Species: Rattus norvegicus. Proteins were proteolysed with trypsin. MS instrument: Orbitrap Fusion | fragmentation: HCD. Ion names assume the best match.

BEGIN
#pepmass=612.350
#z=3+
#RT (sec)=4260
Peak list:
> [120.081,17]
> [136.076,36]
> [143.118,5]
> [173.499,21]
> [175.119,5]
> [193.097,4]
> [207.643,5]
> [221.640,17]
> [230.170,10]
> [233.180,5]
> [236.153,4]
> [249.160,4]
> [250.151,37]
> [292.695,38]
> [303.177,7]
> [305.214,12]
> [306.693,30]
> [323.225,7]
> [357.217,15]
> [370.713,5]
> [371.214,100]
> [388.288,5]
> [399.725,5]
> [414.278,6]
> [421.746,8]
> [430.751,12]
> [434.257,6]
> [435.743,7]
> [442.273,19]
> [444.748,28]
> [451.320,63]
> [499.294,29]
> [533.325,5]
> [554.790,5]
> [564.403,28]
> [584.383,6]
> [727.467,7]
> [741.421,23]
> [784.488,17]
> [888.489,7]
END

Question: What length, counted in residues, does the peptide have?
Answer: Residues: 10.

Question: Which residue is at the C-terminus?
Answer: That is lysine (K).

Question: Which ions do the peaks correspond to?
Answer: 451.320 y1; 564.403 y2; 727.467 y3; 784.488 y4; 442.273 b1; 221.640 b1++; 499.294 b2; 250.151 b2++; 306.693 b3++; 741.421 b4; 371.214 b4++; 888.489 b5; 444.748 b5++; 554.790 b7++; 435.743 b5-H2O++; 414.278 a1; 584.383 a3; 120.081 imm(F); 136.076 imm(Y); 305.214 intact tag

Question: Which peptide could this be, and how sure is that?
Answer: [TMTpro]-HGLEFYGYIK[TMTpro] [99%]

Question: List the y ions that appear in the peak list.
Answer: y1, y2, y3 and y4.

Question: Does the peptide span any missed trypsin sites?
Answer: None were missed.